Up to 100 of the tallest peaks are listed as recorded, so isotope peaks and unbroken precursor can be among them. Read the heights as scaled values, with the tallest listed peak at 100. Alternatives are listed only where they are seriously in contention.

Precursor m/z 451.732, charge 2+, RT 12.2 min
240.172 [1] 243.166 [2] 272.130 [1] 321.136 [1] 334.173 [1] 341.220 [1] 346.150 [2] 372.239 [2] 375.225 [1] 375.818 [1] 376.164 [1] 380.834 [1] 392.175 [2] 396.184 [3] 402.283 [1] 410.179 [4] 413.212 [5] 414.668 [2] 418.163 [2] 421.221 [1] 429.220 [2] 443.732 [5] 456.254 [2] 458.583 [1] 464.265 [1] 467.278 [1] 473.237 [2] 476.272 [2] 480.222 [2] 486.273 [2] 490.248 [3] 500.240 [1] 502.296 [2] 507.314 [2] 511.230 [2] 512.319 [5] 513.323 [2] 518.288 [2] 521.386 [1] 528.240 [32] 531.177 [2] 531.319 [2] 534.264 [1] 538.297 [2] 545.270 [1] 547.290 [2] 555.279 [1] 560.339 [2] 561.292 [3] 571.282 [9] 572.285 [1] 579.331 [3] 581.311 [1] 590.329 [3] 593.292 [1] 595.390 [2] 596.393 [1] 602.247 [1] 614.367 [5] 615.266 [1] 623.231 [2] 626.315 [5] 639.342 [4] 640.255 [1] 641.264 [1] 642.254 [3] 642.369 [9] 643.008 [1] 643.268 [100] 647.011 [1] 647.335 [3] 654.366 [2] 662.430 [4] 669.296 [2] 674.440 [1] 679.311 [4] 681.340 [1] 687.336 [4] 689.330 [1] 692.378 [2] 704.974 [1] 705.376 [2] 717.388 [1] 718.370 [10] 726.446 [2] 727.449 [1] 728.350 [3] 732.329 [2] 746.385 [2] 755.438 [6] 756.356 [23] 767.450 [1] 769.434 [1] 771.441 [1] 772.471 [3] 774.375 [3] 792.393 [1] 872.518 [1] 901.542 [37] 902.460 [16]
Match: (fo)-RDLDDLK, probability 75%; anything else, probability 25%
Identified fragments: 643.27 is b5+, 528.24 is b4+, 756.36 is b6+, 902.46 is p+, 718.37 is y6+, 413.21 is b3+, 396.18 is b3-NH3+, 490.25 is y4+, 243.17 is y2-NH3+, 375.23 is y3+, 272.13 is a2+

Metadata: The sample was obtained from Mus musculus. Recorded for this sample: extract: BONCAT-labelled protein enrichment (DBCO beads). The enzyme used for digestion was trypsin. Mass spectrometer: timsTOF Pro.